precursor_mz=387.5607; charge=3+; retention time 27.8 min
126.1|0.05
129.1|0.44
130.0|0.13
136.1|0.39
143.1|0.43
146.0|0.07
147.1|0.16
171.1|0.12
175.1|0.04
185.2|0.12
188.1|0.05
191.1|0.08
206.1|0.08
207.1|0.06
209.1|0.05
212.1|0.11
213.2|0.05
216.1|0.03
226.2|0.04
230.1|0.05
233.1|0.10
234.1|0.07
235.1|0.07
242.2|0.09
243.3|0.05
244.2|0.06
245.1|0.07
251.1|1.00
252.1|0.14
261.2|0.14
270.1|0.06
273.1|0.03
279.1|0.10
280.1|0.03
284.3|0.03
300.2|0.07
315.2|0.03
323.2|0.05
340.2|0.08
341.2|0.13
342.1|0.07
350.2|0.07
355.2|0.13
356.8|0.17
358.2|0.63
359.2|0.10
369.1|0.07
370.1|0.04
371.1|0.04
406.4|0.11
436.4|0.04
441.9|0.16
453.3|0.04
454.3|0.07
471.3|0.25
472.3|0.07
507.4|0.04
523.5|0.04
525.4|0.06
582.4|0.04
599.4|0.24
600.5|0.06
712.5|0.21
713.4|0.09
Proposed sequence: DYAVIKLPNK (0.99)
PTMs: none | Elemental formula: C54H89N13O15 | Monoisotopic mass: 1159.6601 Da | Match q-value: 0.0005 | Protein: Uncharacterized protein (Ccel_2789, B8I7L6) | Measured neutral mass: 1159.660 Da
Explained peaks:
126.1|0.05 none
129.1|0.44 y1-H2O
130.0|0.13 none
136.1|0.39 imm. Y
143.1|0.43 none
146.0|0.07 none
147.1|0.16 y1
171.1|0.12 none
175.1|0.04 none
185.2|0.12 none
188.1|0.05 none
191.1|0.08 none
206.1|0.08 none
207.1|0.06 none
209.1|0.05 none
212.1|0.11 none
213.2|0.05 none
216.1|0.03 none
226.2|0.04 none
230.1|0.05 none
233.1|0.10 none
234.1|0.07 none
235.1|0.07 none
242.2|0.09 none
243.3|0.05 none
244.2|0.06 y2-NH3
245.1|0.07 none
251.1|1.00 a2
252.1|0.14 none
261.2|0.14 y2
270.1|0.06 none
273.1|0.03 none
279.1|0.10 b2
280.1|0.03 none
284.3|0.03 none
300.2|0.07 y5 2+
315.2|0.03 none
323.2|0.05 none
340.2|0.08 y3-H2O
341.2|0.13 y3-NH3
342.1|0.07 none
350.2|0.07 b3
355.2|0.13 none
356.8|0.17 y6 2+
358.2|0.63 y3
359.2|0.10 y3 M+1
369.1|0.07 none
370.1|0.04 none
371.1|0.04 none
406.4|0.11 y7 2+
436.4|0.04 none
441.9|0.16 y8 2+ or b8-H2O 2+
453.3|0.04 y4-H2O
454.3|0.07 y4-NH3
471.3|0.25 y4
472.3|0.07 y4 M+1
507.4|0.04 none
523.5|0.04 y9 2+
525.4|0.06 none
582.4|0.04 none
599.4|0.24 y5
600.5|0.06 y5 M+1
712.5|0.21 y6
713.4|0.09 y6 M+1

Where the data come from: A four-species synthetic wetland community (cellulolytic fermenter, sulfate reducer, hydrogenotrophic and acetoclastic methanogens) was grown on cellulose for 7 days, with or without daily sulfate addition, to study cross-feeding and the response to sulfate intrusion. Sample details: organism: Ruminiclostridium cellulolyticum + Desulfovibrio vulgaris + Methanospirillum hungatei + Methanosaeta concilii; strain: H10 + Hildenborough + JF-1 + GP6; material: cells (quad-culture cell pellet); medium: modified VM medium with 10 g/L cellulose. The protease used was trypsin. Spectra were recorded on LTQ Orbitrap Elite using HCD fragmentation. Fragments were measured at unit resolution, so match them within 0.5 m/z.